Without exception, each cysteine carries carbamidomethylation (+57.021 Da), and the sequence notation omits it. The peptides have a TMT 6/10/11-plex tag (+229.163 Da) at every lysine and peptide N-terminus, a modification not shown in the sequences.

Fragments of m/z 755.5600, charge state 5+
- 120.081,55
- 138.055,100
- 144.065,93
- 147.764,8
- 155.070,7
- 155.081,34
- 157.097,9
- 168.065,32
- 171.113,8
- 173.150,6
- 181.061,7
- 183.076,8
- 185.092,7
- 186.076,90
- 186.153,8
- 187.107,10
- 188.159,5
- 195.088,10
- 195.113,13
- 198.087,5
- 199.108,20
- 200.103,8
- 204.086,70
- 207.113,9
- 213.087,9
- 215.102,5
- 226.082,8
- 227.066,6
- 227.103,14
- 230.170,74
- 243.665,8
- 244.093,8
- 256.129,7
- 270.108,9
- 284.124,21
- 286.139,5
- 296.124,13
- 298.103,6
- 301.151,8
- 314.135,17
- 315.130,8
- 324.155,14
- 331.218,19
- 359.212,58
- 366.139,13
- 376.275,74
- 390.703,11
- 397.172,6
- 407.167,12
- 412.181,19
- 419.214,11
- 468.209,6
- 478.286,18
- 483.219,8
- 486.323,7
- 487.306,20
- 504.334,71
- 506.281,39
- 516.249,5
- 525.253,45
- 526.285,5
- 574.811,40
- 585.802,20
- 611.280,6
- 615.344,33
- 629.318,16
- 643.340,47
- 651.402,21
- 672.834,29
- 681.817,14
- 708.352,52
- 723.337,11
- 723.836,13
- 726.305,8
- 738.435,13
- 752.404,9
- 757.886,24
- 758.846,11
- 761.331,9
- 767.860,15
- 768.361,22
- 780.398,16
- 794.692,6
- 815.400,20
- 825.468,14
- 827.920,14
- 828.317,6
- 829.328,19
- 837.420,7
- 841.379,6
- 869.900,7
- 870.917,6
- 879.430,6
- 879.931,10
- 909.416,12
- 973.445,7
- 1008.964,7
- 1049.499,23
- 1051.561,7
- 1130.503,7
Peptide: no confident match

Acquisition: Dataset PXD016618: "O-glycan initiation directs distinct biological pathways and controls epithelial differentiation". The material is from Homo sapiens. Sample conditions: run type: fraction series; strain: HaCaT; material: keratinocyte cell line; extract: Jacalin lectin enriched desialylated O-glycopeptides; method: TMT10plex, Orbitrap Fusion, HCD/ETD; mixed conditions: wild type, GALNT1 knockout, GALNT2 knockout, GALNT3 knockout (three clones each); fraction: high pH fraction 3. Enzyme: trypsin.